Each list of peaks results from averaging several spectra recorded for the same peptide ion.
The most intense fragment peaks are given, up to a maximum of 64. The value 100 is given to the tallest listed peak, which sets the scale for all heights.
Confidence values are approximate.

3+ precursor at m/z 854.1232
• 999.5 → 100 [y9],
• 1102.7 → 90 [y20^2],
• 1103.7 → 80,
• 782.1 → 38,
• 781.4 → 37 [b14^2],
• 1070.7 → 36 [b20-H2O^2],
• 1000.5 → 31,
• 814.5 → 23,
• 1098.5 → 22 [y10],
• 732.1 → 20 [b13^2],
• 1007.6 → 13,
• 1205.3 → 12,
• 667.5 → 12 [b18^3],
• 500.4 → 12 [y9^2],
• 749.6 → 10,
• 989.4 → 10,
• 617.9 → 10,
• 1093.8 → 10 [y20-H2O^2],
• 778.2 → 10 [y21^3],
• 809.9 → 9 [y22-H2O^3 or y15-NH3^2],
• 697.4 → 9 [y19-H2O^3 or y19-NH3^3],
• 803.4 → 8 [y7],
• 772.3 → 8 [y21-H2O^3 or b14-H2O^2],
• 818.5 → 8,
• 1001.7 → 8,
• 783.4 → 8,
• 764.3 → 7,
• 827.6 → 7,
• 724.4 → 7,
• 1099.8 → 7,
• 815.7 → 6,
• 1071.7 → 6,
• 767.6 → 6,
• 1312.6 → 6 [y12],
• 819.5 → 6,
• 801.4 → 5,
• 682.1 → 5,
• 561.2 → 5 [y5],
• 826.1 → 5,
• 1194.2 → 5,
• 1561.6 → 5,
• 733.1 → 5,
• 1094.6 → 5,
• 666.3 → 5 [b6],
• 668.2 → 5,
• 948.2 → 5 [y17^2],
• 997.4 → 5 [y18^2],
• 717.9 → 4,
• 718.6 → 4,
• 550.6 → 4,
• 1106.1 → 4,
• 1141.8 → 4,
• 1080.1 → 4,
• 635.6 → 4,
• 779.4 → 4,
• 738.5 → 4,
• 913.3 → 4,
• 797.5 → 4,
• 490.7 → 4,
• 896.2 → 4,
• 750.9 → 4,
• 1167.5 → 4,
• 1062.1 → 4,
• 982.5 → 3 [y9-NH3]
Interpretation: DLKPLVLM[Oxidation]GHQDVVPVNQASLDR
Reliability: 98%
Molecular formula: C111H186N32O35S
Share of listed intensity explained: 50%
Protein: Uncharacterized carboxypeptidase C24C9.08 (SPAC24C9.08, O13968)
Protein's organism: Schizosaccharomyces pombe

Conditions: Species: Schizosaccharomyces pombe. Fragmentation was done with CID. Fragment m/z values are accurate only to about 0.5.